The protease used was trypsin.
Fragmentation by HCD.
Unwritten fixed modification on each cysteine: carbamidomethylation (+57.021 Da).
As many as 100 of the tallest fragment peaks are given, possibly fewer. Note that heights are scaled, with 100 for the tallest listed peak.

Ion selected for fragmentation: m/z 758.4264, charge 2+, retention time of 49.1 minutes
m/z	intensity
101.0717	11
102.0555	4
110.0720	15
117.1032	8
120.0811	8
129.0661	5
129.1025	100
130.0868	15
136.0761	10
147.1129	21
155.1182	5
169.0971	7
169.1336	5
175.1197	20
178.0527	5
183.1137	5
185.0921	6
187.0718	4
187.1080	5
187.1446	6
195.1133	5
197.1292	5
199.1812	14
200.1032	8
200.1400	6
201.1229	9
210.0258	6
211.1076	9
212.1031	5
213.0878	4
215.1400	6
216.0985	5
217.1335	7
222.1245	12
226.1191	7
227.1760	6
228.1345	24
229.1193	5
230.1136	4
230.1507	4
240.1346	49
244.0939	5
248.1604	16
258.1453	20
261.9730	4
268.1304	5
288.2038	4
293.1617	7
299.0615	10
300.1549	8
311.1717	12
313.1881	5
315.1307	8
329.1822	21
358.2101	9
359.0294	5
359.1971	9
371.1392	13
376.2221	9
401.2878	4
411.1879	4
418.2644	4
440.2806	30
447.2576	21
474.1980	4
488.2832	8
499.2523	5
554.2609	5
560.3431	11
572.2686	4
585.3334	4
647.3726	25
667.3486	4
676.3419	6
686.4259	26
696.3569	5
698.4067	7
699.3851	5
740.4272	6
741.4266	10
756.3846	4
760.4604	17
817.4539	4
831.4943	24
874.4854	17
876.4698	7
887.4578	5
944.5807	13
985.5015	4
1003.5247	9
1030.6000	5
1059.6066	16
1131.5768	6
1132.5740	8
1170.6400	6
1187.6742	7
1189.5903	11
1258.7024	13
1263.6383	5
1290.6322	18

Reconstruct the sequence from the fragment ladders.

The neutral mass calculated from the precursor m/z 758.4264 and charge 2+ is 1514.838 Da.

Reading the y ions from the C-terminus, with water plus a proton (19.018) as the start:
y1 147.1129: +128.0951 = K
y2 248.1604: +101.0475 = T
y3 376.2221: +128.0617 = Q
y4 447.2576: +71.0355 = A
y5 560.3431: +113.0855 = L/I
y6 647.3726: +87.0295 = S
y7 760.4604: +113.0878 = L/I
y8 831.4943: +71.0339 = A
y9 944.5807: +113.0864 = L/I
y10 1059.6066: +115.0259 = D
y11 1187.6742: +128.0676 = Q
y12 1258.7024: +71.0282 = A
Delta (MH+ - last y): 257.14 = tentatively E + K, or R + T, order unknown

b series, N-terminal residue first, counted from a proton (1.007):
b2 258.1453: +257.1380 = tentatively E + K, or R + T, order unknown
b3 329.1822: +71.0369 = A
b5 572.2686: +243.0864 = tentatively D + Q, or E + N, or G + W, order unknown
b7 756.3846: +184.1160 = tentatively A + L/I, order unknown

What the steps support is {257.1380}AQDLALSLAQTK; they leave the rest open. L stands for leucine or isoleucine, which have the same mass.

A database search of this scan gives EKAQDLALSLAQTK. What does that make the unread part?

- EK: calculated 257.138, observed 257.1380
Total: 1514.830 Da calculated, 1514.838 Da from the precursor.

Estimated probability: 99%
Assigned peaks: {"147.1129": "y1 +K", "248.1604": "y2 +T", "376.2221": "y3 +Q", "447.2576": "y4 +A", "560.3431": "y5 +L", "647.3726": "y6 +S", "760.4604": "y7 +L", "831.4943": "y8 +A", "944.5807": "y9 +L", "1059.6066": "y10 +D", "1187.6742": "y11 +Q", "1258.7024": "y12 +A", "258.1453": "b2 +EK", "329.1822": "b3 +A", "572.2686": "b5 +QD", "756.3846": "b7 +LA", "129.1025": "y1-H2O", "130.0868": "y1-NH3", "358.2101": "y3-H2O", "359.1971": "y3-NH3", "1170.6400": "y11-NH3", "585.3334": "y11-H2O 2+", "240.1346": "b2-H2O", "311.1717": "b3-H2O", "554.2609": "b5-H2O", "667.3486": "b6-H2O", "102.0555": "a1", "230.1507": "a2", "300.1549": "internal-DLA", "313.1881": "internal-LAQ", "315.1307": "internal-AQD", "101.0717": "imm Q"}